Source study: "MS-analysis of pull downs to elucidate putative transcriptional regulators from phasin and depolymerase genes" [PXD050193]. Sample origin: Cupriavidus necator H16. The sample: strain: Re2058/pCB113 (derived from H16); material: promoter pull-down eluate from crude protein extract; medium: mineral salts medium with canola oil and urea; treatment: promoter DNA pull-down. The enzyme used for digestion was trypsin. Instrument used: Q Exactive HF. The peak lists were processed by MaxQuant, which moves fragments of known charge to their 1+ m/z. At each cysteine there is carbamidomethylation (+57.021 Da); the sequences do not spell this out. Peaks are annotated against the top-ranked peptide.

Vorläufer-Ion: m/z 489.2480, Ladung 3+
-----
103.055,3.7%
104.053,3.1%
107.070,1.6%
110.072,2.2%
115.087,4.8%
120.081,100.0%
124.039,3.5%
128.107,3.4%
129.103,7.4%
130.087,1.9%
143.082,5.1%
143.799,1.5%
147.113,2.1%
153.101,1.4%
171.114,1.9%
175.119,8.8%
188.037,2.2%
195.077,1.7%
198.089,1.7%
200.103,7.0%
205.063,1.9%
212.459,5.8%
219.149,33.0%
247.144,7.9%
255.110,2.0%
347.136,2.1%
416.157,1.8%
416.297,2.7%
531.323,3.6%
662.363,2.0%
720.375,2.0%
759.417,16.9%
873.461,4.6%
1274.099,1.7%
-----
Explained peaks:
175.119  y1
416.297  y3
531.323  y4
662.363  y5
759.417  y6
873.461  y7
247.144  b2
219.149  a2
115.087  internal AA-28
143.082  internal AA
171.114  internal VA
200.103  internal AAG
205.063  internal GM(ox)
347.136  internal AAGM(ox)
416.157  internal GM(ox)NP
104.053  imm(M)
120.081  imm(F)
Shortlist:
1. FVAAGM(ox)NPMDLKR (prob. 0.98)
Modifications: oxidation on M6
Precursor error: +0.3 ppm
Explained intensity: 82%
Backbone bonds with an ion: 7 of 12
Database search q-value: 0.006
Protein match: Chaperonin GroEL (groEL, Q0KDR7)
Position in protein: 106-118
Taxon: Cupriavidus necator
Order not fixed by the main ion series: F1-V2, A3-M6, L11-K12